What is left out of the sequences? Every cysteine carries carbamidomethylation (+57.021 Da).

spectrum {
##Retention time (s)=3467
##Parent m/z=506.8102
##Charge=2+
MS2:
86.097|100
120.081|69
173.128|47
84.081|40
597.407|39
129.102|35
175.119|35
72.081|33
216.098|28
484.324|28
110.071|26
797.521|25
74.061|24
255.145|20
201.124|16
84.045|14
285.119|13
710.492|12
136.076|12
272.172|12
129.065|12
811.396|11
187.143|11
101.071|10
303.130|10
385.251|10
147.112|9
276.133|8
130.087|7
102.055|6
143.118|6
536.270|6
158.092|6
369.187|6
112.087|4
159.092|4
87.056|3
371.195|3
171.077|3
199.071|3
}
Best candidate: TNSLLVLPR
ID confidence: very high, 99%
Monoisotopic mass: 1011.6077 Da; Error: -1.8 ppm; Measured neutral mass: 1011.606 Da; Stretches of unproven order: T1-N2
What each peak is: 72.081 = immonium V; 74.061 = a1; 86.097 = immonium L/I; 87.056 = immonium N; 112.087 = immonium R-NH3; 158.092 = y1-NH3; 173.128 = int SL-CO; 175.119 = y1; 199.071 = b2-NH3; 201.124 = int SL; 216.098 = b2; 255.145 = y2-NH3; 272.172 = y2; 285.119 = b3-H2O; 303.130 = b3; 385.251 = y3; 484.324 = y4; 597.407 = y5; 710.492 = y6; 797.521 = y7

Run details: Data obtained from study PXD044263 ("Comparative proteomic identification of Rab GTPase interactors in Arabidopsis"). The sample was taken from Arabidopsis thaliana. Sample conditions: strain: Col-0; material: roots; treatment: naphthyl acetic acid; dose: 5 µM; time: 3 days after treatment (17 days growth); medium: 0.3x Murashige and Skoog, 1% sucrose, liquid; extract: anti-GFP co-immunoprecipitation of crosslinked microsomes. The protease here was trypsin. Instrument for these spectra: Q Exactive.